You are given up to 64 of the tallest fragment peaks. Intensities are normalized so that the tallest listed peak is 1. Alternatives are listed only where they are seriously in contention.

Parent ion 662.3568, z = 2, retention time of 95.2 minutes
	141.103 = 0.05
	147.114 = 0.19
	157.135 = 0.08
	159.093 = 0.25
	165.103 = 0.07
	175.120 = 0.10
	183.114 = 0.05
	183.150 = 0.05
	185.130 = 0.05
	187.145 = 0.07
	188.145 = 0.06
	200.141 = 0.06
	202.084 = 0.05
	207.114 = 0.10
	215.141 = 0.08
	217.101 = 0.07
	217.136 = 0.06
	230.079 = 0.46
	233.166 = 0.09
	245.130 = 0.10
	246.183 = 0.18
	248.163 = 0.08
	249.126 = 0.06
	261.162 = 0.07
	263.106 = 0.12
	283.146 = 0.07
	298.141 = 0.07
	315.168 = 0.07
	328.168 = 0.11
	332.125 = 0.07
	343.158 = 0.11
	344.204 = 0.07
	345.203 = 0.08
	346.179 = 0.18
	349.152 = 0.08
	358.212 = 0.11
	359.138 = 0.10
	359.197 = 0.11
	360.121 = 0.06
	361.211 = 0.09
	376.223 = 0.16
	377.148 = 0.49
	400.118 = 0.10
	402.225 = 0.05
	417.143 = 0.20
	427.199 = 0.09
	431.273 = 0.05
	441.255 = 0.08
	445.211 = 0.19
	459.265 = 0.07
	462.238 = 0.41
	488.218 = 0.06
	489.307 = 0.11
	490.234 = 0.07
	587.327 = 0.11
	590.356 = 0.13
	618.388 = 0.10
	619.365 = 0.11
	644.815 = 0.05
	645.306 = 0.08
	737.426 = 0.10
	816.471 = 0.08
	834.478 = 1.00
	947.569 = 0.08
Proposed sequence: FN[Deamidated]NIPFTIQTK, 98%
PTMs: deamidation on N2 | Monoisotopic mass: 1322.6871 Da | Mass error: +9.1 ppm | Share of listed intensity explained: 50% | Backbone bonds with an ion: 9 of 10 | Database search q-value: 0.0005 | Organism: Bombyx mori | Measured neutral mass: 1322.699 Da
Peak assignments:
147.114,y1
248.163,y2
376.223,y3
489.307,y4
590.356,y5
737.426,y6
834.478,y7
947.569,y8
263.106,b2
377.148,b3
490.234,b4
358.212,y3-H2O
359.197,y3-NH3
816.471,y7-H2O
359.138,b3-H2O
360.121,b3-NH3
349.152,a3
462.238,a4
328.168,internal PFT-H2O
346.179,internal PFT
459.265,internal IPFT
587.327,internal PFTIQ

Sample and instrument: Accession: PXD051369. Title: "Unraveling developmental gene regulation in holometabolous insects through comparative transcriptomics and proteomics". The biological material was derived from Bombyx mori. Sample conditions: material: whole animal; time: egg, freshly laid (white); stage: egg. Enzyme: trypsin. Instrument: Orbitrap Exploris 480, HCD.